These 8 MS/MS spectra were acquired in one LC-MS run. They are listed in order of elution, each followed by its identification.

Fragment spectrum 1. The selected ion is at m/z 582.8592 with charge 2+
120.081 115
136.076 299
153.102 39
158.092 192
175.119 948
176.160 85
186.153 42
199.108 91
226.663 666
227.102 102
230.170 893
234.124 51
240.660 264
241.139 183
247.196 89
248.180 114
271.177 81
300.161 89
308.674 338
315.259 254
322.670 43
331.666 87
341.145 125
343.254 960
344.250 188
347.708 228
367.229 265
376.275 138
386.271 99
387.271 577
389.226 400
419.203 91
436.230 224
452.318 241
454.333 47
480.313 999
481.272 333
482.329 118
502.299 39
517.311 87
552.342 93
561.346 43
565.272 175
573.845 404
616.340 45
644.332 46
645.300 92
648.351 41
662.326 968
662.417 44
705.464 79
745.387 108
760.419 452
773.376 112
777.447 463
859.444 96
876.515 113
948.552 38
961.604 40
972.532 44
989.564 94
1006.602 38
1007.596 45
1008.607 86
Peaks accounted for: 175.119 y1+; 387.271 y3+; 502.299 y4+; 386.271 b1+; 662.417 b3+; 777.447 b4+; 389.226 b4++; 876.515 b5+; 158.092 y1-NH3+; 271.177 y2-NH3+; 482.329 b2-NH3+; 760.419 b4-NH3+; 573.845 precursor-NH3++; 136.076 imm Y; 230.170 tag ion
Best candidate: [TMT6plex]-RLYDVLR selected as M+1
Estimated probability: 95%
Modified residues: a TMT 6/10/11-plex tag on the N-terminus
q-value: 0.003
Protein match: Complement factor D (CFD, P00746)
Position in protein: 93-99
Species: Homo sapiens

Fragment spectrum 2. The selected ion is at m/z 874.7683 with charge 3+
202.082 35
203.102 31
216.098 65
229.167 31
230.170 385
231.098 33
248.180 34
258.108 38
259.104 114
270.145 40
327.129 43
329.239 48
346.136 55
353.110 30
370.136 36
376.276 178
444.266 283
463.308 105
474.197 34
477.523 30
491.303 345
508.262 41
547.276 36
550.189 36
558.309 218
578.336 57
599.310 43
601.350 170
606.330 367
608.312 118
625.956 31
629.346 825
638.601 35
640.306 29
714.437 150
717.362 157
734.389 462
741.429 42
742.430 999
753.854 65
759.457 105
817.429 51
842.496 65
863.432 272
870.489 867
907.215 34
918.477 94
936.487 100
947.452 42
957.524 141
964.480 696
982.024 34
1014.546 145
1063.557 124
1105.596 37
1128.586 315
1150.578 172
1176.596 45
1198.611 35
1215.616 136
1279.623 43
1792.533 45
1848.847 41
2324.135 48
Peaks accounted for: 376.276 y1+; 491.303 y2+; 606.330 y3+; 734.389 y4+; 863.432 y5+; 964.480 y6+; 1063.557 y7+; 1150.578 y8+; 1279.623 y9+; 329.239 b1+; 444.266 b2+; 558.309 b3+; 629.346 b4+; 742.430 b5+; 870.489 b6+; 957.524 b7+; 1014.546 b8+; 1128.586 b9+; 1215.616 b10+; 717.362 y4-NH3+; 947.452 y6-NH3+; 601.350 a4+; 714.437 a5+; 842.496 a6+; 202.082 internal NS; 203.102 internal TE-CO; 216.098 internal QS; 231.098 internal TE; 258.108 internal QE; 259.104 internal SGN; 346.136 internal SGNS; 230.170 tag ion
Best candidate: [TMT6plex]-VDNALQSGNSQESVTEQDS[Formyl]K[TMT6plex]
Estimated probability: 90%
Modified residues: a TMT 6/10/11-plex tag on the N-terminus, formylation on S19 and a TMT 6/10/11-plex tag on K20
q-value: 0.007

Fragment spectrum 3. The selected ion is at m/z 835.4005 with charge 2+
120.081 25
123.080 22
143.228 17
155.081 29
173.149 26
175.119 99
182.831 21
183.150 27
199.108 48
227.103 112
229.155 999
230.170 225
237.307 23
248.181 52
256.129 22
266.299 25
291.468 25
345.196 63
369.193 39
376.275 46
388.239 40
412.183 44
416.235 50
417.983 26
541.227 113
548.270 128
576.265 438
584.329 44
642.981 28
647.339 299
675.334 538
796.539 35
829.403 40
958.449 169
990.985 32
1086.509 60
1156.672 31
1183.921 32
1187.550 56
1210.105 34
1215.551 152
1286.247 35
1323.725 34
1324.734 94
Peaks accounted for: 229.155 y2+; 416.235 b2+; 576.265 b3+; 675.334 b4+; 829.403 b6+; 958.449 b7+; 1086.509 b8+; 1215.551 b9+; 388.239 a2+; 548.270 a3+; 647.339 a4+; 1187.550 a9+; 155.081 internal PG; 199.108 internal EP-CO; 227.103 internal EP; 412.183 internal PGEQ; 541.227 internal PGEQE; 230.170 tag ion
Best candidate: [TMT6plex]-GEC[Carbamidomethyl]VPGEQEPEPI
Estimated probability: 99%
Modified residues: a TMT 6/10/11-plex tag on the N-terminus and carbamidomethylation on C3
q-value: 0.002
Protein match: Protein AMBP (AMBP, P02760)
Position in protein: 186-198
Species: Homo sapiens

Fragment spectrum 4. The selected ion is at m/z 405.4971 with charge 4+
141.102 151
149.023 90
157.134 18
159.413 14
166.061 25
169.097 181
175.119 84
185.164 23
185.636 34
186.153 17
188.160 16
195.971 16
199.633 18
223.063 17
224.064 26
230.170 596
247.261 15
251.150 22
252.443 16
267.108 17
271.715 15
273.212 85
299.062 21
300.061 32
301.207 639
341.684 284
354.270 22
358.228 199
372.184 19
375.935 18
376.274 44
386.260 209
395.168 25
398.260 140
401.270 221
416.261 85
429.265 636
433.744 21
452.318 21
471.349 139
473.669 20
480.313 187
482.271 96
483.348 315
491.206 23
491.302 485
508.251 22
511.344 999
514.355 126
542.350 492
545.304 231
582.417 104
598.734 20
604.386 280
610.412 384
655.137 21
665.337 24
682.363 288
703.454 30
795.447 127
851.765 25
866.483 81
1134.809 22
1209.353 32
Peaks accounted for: 175.119 y1+; 416.261 y3+; 545.304 y4+; 682.363 y5+; 341.684 y5++; 795.447 y6+; 866.483 y7+; 433.744 y7++; 482.271 y8++; 301.207 b1+; 358.228 b2+; 429.265 b3+; 542.350 b4+; 665.337 y5-NH3+; 273.212 a1+; 401.270 a3+; 514.355 a4+; 141.102 internal PA-CO; 169.097 internal PA; 251.150 internal IH; 267.108 internal HE; 395.168 internal HEQ; 508.251 internal IHEQ; 230.170 tag ion
Best candidate: [TMT6plex]-AGALLPAIHEQLR selected as M+1
Estimated probability: 99%
Modified residues: a TMT 6/10/11-plex tag on the N-terminus
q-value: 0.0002
Protein match: Laminin subunit alpha-5 (LAMA5, O15230)
Position in protein: 2181-2193
Species: Homo sapiens

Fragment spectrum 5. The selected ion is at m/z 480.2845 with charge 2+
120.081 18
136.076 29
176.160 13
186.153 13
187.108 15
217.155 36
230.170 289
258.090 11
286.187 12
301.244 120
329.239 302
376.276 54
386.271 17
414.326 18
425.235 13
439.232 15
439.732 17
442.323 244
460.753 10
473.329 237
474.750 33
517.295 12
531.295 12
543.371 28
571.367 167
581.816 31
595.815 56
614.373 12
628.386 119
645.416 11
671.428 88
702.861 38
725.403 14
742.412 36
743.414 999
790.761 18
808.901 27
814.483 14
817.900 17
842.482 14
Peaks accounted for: 217.155 y2+; 329.239 b1+; 442.323 b2+; 571.367 b3+; 628.386 b4+; 743.414 b5+; 842.482 b6+; 725.403 b5-H2O+; 301.244 a1+; 414.326 a2+; 543.371 a3+; 814.483 a6+; 230.170 tag ion
Best candidate: [TMT6plex]-VIEGDVV
Estimated probability: 99%
Modified residues: a TMT 6/10/11-plex tag on the N-terminus
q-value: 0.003

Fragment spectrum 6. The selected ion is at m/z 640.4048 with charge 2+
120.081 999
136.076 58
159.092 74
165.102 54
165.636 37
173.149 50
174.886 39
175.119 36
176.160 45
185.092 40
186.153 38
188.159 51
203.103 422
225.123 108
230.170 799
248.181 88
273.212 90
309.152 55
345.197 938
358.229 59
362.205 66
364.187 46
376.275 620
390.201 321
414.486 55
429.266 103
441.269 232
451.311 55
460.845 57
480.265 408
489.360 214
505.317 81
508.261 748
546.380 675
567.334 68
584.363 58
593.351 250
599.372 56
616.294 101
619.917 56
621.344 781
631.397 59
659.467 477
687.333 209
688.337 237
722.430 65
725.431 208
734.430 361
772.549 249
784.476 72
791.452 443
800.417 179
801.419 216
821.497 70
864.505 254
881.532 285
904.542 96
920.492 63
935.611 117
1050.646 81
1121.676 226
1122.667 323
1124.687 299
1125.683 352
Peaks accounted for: 376.275 y1+; 489.360 y2+; 546.380 y3+; 659.467 y4+; 772.549 y5+; 935.611 y6+; 345.197 b1+; 508.261 b2+; 621.344 b3+; 734.430 b4+; 791.452 b5+; 904.542 b6+; 480.265 a2+; 593.351 a3+; 631.397 precursor-H2O++; 136.076 imm Y; 230.170 tag ion
Best candidate: [TMT6plex]-DYILGLK[TMT6plex]
Estimated probability: 95%
Next best: [TMT6plex]-DYLLGIK[TMT6plex] [5%]
Modified residues: a TMT 6/10/11-plex tag on the N-terminus and a TMT 6/10/11-plex tag on K7
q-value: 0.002

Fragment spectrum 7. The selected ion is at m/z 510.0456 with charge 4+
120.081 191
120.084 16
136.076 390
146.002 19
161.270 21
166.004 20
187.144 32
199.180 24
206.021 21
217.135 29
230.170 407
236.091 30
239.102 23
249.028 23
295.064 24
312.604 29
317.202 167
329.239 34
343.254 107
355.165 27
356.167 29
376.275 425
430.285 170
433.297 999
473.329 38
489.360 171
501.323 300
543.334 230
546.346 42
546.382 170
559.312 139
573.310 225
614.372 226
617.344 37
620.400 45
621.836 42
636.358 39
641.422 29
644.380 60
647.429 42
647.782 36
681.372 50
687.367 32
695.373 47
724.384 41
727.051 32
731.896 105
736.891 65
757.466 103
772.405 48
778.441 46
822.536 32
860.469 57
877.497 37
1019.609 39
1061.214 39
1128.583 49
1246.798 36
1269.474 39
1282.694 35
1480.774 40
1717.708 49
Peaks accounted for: 376.275 y1+; 433.297 y2+; 546.382 y3+; 647.429 y4+; 317.202 b1+; 430.285 b2+; 501.323 b3+; 860.469 b6+; 573.310 b8++; 621.836 b9++; 695.373 b10++; 1128.583 b8-NH3+; 736.891 b11-H2O++; 473.329 a3+; 120.081 imm F; 230.170 tag ion
Best candidate: [TMT6plex]-SLAPFDREPFTLGK[TMT6plex] selected as M+1
Estimated probability: 99%
Modified residues: a TMT 6/10/11-plex tag on the N-terminus and a TMT 6/10/11-plex tag on K14
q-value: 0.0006
Protein match: Lymphocyte cytosolic protein 2 (LCP2, Q13094)
Position in protein: 246-259
Species: Homo sapiens

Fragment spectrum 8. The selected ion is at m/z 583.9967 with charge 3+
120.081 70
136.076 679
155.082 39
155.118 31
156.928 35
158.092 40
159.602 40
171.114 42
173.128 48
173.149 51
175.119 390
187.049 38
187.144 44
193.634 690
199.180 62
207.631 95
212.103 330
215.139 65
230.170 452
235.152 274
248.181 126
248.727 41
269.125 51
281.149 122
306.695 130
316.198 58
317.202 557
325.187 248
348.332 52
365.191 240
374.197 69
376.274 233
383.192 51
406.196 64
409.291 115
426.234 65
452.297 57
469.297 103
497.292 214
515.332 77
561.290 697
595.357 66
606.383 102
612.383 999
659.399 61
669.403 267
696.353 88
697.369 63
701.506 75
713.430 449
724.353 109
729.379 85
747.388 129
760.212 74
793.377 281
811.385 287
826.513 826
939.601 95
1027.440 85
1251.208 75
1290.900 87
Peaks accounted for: 175.119 y1+; 515.332 y4+; 612.383 y5+; 306.695 y5++; 713.430 y6+; 826.513 y7+; 939.601 y8+; 317.202 b1+; 561.290 b3+; 724.353 b4+; 811.385 b5+; 158.092 y1-NH3+; 497.292 b3-CH4SO+; 747.388 b5-CH4SO+; 793.377 b5-H2O+; 187.144 internal IT-CO; 212.103 internal PN; 215.139 internal IT; 325.187 internal PNI; 426.234 internal ITPN; 136.076 imm Y; 230.170 tag ion
Best candidate: [TMT6plex]-SPM[Oxidation]YSIITPNILR
Estimated probability: 95%
Modified residues: a TMT 6/10/11-plex tag on the N-terminus and oxidation on M3
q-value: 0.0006
Protein match: Complement C3 (C3, P01024)
Position in protein: 23-35
Species: Homo sapiens

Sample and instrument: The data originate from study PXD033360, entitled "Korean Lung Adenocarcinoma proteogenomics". Taxonomy: Homo sapiens. Sample details: material: lung tissue; clinical group: never-smoker lung adenocarcinoma without EGFR or ALK alteration; extract: tryptic peptides, high-pH reversed-phase fraction, global proteome; fraction: 12. The proteins were cleaved with trypsin. Acquired on Q Exactive with HCD.